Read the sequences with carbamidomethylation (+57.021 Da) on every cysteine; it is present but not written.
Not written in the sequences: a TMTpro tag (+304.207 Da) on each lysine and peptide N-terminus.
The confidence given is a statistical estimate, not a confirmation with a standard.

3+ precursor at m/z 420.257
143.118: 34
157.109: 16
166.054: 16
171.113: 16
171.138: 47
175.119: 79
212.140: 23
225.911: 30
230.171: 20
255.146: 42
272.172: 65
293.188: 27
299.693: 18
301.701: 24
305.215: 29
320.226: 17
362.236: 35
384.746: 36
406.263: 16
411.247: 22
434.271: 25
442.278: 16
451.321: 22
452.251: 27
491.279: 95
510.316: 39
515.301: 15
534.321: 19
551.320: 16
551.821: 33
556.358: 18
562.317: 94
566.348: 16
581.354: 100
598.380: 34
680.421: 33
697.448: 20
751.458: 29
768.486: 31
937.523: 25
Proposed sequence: GEAVAVRPR (confidence 99%)
Mods: only the fixed ones | Chemical formula: C48[13C]7H96N16[15N]2O15 | Calculated monoisotopic mass: 1257.7478 Da | Explained intensity: 67% | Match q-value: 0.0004 | From protein: Sortilin-related VPS10 domain containing receptor 2 (Sorcs2, D3ZW09) | Residues: 794-802 | Neutral mass: 1257.749 Da | Order not shown by the fragments: A5-R7
Explained peaks: int(AV-28) at 143.118 | y1-18 at 157.109 | int(AV) at 171.113 | y1 at 175.119 | y2-17 at 255.146 | y2 at 272.172 | y5^2 at 299.693 | cleaved tag at 305.215 | b1 at 362.236 | y7^2 at 384.746 | y3-17 at 411.247 | b2 at 491.279 | y4-17 at 510.316 | a3 at 534.321 | b3 at 562.317 | y5-17 at 581.354 | y5 at 598.380 | y6-17 at 680.421 | y6 at 697.448 | y7-17 at 751.458 | y7 at 768.486

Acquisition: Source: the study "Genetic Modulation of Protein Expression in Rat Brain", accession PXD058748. Taxonomy: Rattus norvegicus. The enzyme used for digestion was trypsin. The instrument was Orbitrap Fusion, and the fragmentation method was HCD.